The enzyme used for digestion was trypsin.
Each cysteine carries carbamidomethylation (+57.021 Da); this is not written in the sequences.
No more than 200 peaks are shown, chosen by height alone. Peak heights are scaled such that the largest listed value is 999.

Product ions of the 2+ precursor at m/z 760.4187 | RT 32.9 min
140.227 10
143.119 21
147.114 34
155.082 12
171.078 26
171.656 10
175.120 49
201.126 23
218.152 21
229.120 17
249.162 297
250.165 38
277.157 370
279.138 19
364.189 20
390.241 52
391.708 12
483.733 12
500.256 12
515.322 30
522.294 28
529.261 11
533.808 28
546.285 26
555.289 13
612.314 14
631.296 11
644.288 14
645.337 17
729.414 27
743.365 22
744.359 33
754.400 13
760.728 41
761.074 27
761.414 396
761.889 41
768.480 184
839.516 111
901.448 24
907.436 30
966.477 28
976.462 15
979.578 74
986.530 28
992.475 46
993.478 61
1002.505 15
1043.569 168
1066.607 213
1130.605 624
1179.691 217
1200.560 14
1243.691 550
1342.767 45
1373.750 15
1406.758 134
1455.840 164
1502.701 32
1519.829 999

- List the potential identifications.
  #1 IYISGM[+15.9949]APRPSLAK, confident

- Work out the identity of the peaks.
  147.114 y1, 201.126 y2-NH3, 218.152 y2, 249.162 a2, 250.165 a2 isotope, 277.157 b2, 364.189 YIS internal, 390.241 b3, 515.322 y5, 522.294 y10 2+, 768.480 y7, 839.516 y8, 979.578 y10-CH4SO, 1043.569 y10, 1066.607 y11-CH4SO, 1130.605 y11, 1179.691 y12-CH4SO, 1243.691 y12, 1342.767 y13-CH4SO, 1373.750 b13, 1406.758 y13

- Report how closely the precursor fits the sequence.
  The mass error is 0.0 ppm, as the calculated m/z is 760.4187.

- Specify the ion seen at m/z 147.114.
  m/z 147.114 corresponds to y1, i.e. the last residue (K), charge 1+.

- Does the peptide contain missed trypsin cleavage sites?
  Zero.

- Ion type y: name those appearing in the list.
  y1, y2, y5, y7, y8, y10, y11, y12 and y13.